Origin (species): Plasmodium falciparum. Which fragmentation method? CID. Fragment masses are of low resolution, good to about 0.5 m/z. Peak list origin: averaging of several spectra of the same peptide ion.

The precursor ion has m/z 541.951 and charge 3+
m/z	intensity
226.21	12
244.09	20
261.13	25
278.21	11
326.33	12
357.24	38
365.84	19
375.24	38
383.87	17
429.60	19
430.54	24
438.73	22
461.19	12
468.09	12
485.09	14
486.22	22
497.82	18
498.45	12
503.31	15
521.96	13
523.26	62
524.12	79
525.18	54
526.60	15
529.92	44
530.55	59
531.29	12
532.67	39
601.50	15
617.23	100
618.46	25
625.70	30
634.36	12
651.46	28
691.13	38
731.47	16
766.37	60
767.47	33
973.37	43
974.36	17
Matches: {"NEIFILQDIYNNK": "very high"}
Modifications: none | Molecular formula: C74H114N18O23 | Calculated monoisotopic mass: 1622.8304 Da | Intensity explained: 52% | Cleavages seen: 7 of 12
Marked peaks: {"261.13": "y2 +NK", "375.24": "y3 +N", "651.46": "y5 +IY", "326.33": "y5^2", "766.37": "y6 +D", "383.87": "y6^2", "691.13": "y11^2", "244.09": "b2 +NE", "617.23": "b5 +IFI", "365.84": "b6^2 +L", "429.60": "b7^2 +Q", "973.37": "b8 +D", "625.70": "b10^2 +IY", "438.73": "y7-H2O^2", "226.21": "b2-H2O", "486.22": "b4-H2O", "357.24": "b3 or y3-H2O", "634.36": "y10^2 or y5-NH3", "767.47": "y6 M+1", "974.36": "b8 M+1"}